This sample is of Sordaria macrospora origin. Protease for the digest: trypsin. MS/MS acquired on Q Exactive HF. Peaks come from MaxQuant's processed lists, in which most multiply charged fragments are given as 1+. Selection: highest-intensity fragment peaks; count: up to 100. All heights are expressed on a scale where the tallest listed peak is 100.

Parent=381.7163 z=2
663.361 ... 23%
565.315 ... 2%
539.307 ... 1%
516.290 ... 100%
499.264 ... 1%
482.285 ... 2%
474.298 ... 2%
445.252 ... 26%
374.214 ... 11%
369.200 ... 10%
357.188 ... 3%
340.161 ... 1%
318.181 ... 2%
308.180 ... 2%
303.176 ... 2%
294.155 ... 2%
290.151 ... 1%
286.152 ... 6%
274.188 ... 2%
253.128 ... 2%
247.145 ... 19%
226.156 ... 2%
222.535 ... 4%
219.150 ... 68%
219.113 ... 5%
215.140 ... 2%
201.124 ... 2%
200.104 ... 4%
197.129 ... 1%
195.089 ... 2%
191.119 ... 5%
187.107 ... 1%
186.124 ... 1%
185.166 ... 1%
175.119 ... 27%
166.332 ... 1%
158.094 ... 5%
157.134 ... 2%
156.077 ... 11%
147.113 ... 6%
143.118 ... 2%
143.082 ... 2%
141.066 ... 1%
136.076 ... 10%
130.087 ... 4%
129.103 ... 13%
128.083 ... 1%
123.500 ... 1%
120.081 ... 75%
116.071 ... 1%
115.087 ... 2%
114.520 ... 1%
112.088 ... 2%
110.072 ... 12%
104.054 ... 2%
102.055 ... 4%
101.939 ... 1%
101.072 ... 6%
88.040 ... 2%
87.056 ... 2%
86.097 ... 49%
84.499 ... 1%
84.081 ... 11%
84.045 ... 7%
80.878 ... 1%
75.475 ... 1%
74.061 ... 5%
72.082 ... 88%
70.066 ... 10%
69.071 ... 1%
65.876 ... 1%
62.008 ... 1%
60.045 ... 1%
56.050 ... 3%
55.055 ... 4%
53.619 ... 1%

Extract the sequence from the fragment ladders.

Precursor: m/z 381.7163; charge: 2+; neutral mass: 761.418 Da.

y ions, from the C-terminus, starting at water plus a proton (19.018):
y1 175.119: +156.101 = R
y2 303.176: +128.057 = Q
y3 374.214: +71.038 = A
y4 445.252: +71.038 = A
y5 516.290: +71.038 = A
y6 663.361: +147.071 = F
Interval from the last y ion to the full peptide (MH+): 99.06 = V

b ladder as read from the N-terminus, with a proton (1.007) as the base:
b2 247.145: +246.138 = a gap that fits F + V (order open)
b3 318.181: +71.036 = A

Matched peptide: VFAAAQR. Calculated mass: 761.418 Da.

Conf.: 99%
Assigned peaks: y1+ = 175.119 | y2+ = 303.176 | y3+ = 374.214 | y4+ = 445.252 | y5+ = 516.290 | y6+ = 663.361 | b2+ = 247.145 | b3+ = 318.181 | y1-NH3+ = 158.094 | y2-NH3+ = 286.152 | y3-NH3+ = 357.188 | y5-NH3+ = 499.264 | a2+ = 219.150 | internal AA-CO = 115.087 | internal AA = 143.082 | internal FA-CO = 191.119 | internal AQ = 200.104 | internal FA = 219.113 | internal FAA = 290.151 | imm V = 72.082 | imm Q-NH3 = 84.045 | imm Q = 101.072 | imm R-NH3 = 112.088 | imm F = 120.081